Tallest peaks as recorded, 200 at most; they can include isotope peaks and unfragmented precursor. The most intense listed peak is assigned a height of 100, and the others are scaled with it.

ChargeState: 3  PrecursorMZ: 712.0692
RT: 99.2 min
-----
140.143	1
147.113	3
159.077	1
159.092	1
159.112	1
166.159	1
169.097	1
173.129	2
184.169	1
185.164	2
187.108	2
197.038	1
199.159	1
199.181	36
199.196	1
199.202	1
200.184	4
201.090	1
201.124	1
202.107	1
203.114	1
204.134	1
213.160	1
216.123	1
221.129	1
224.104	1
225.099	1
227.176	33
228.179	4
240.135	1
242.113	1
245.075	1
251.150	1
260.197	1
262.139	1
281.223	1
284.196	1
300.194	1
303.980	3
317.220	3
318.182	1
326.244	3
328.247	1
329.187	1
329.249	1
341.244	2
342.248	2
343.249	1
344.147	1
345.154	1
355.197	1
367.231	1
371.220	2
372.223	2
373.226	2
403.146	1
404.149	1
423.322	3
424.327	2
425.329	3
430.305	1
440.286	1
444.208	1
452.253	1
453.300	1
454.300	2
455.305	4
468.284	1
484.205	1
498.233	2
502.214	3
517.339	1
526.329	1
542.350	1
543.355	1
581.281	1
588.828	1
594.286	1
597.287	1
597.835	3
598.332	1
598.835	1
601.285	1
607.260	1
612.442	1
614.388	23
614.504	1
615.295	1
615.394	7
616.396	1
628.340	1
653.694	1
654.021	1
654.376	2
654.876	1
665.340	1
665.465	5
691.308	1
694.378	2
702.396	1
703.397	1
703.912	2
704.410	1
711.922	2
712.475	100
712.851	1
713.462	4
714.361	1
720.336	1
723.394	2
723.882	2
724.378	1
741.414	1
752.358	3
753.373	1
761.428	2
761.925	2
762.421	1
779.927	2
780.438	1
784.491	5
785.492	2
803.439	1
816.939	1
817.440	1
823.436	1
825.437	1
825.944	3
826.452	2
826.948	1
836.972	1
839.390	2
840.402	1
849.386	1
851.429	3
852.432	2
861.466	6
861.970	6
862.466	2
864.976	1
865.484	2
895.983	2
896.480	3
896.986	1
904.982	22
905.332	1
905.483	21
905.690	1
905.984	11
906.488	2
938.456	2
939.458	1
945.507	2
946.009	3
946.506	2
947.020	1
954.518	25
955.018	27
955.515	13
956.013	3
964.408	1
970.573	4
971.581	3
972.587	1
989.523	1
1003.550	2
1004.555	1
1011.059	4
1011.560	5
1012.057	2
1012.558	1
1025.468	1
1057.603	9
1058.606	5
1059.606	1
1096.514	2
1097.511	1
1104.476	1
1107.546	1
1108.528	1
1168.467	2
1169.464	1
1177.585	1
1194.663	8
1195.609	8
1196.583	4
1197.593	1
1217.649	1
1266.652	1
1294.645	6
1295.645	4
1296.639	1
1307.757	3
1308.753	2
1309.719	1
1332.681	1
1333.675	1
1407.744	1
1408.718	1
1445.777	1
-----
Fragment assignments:
147.113,y(1)
159.077,internal-SA
159.092,imm W
159.112,y(3)^2+
169.097,internal-VS-H2O
173.129,internal-SL-CO
185.164,internal-LV-CO
187.108,internal-VS
199.181,a(2)
200.184,a(2) isotope
201.124,internal-SL
213.160,internal-LV
225.099,internal-HS
227.176,b(2)
228.179,b(2) isotope
245.075,internal-ED
251.150,internal-LH
260.197,y(2)
284.196,internal-LGI
300.194,y(3)-NH3
317.220,y(3)
326.244,b(3)
344.147,internal-EDV
345.154,internal-SWA
355.197,internal-AVPS
403.146,internal-SAED
404.149,internal-SAED isotope
430.305,y(4)
468.284,internal-PSLGI
517.339,y(5)
588.828,y(11)-H2O^2+
597.835,y(11)^2+
598.332,y(11)^2+ isotope
598.835,y(11)^2+ 2nd isotope
614.388,y(6)
615.394,y(6) isotope
616.396,y(6) 2nd isotope
654.376,y(12)^2+
654.876,y(12)^2+ isotope
703.912,y(13)^2+
704.410,y(13)^2+ isotope
761.428,y(14)^2+
761.925,y(14)^2+ isotope
762.421,y(14)^2+ 2nd isotope
784.491,y(8)
785.492,y(8) isotope
816.939,y(15)-H2O^2+
817.440,y(15)-H2O^2+ isotope
825.944,y(15)^2+
826.452,y(15)^2+ isotope
826.948,y(15)^2+ 2nd isotope
861.466,y(16)^2+
861.970,y(16)^2+ isotope
862.466,y(16)^2+ 2nd isotope
895.983,y(17)-H2O^2+
896.480,y(17)-H2O^2+ isotope
896.986,y(17)-H2O^2+ 2nd isotope
904.982,y(17)^2+
905.483,y(17)^2+ isotope
905.984,y(17)^2+ 2nd isotope
906.488,y(17)^2+ 3rd isotope
945.507,y(18)-H2O^2+
946.009,y(18)-H2O^2+ isotope
946.506,y(18)-H2O^2+ 2nd isotope
954.518,y(18)^2+
955.018,y(18)^2+ isotope
955.515,y(18)^2+ 2nd isotope
956.013,y(18)^2+ 3rd isotope
970.573,y(9)
971.581,y(9) isotope
972.587,y(9) 2nd isotope
1011.059,y(19)^2+
1011.560,y(19)^2+ isotope
1012.057,y(19)^2+ 2nd isotope
1012.558,y(19)^2+ 3rd isotope
1057.603,y(10)
1058.606,y(10) isotope
1059.606,y(10) 2nd isotope
1194.663,y(11)
1307.757,y(12)
1308.753,y(12) isotope
1332.681,b(12)-H2O
1333.675,b(12)-H2O isotope
Likeliest peptide: ILVSAEDVLHSWAVPSLGIK
Est. probability: 0.99
PTMs: none
Precursor error: +1.1 ppm
Source protein: Cytochrome c oxidase subunit 2 (mt-co2, Q9MIY7)
Residues whose order the peaks leave open: A13-V14

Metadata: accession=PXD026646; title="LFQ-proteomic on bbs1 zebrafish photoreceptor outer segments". Sample from Danio rerio. Recorded for this sample: material: photoreceptor outer segments (retina); genotype: bbs1 knockout; time: adult, 5 months; extract: sucrose gradient enriched outer segments. Enzyme used for proteolysis: trypsin. Instrument: Q Exactive HF (fragmentation by HCD).